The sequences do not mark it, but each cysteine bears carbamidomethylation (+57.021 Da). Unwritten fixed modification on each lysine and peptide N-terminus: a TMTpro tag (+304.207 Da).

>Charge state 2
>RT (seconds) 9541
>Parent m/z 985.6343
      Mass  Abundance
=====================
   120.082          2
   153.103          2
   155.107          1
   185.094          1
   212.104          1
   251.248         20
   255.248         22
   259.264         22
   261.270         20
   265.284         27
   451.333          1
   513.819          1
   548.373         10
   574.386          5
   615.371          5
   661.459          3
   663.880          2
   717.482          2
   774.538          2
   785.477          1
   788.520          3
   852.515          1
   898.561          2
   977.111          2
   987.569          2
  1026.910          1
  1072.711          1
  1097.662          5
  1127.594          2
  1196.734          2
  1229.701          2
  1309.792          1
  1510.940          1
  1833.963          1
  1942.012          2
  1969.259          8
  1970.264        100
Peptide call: GVLPNIQAVLLPK 0.90
Calculated mass: 1969.2585 Da
Backbone bonds with an ion: 7 of 12
Precursor neutral mass: 1969.254 Da
Interpreted peaks:
parent 1970.264
y2 548.373
b3 574.386
b8 1097.662
y3 661.459
b6 898.561
y4 774.538
parent-NH3++ 977.111
b9 1196.734
b10 1309.792
y7 1072.711
b5 785.477

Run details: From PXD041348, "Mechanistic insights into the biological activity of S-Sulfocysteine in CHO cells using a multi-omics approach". The sample under study is from Cricetulus griseus. Conditions of this sample: run type: fraction series; strain: CHO-K1 GS; material: cells; extract: tryptic peptides, high pH reversed-phase fraction; fraction: fraction 4. Protease: trypsin. MS used: timsTOF Pro.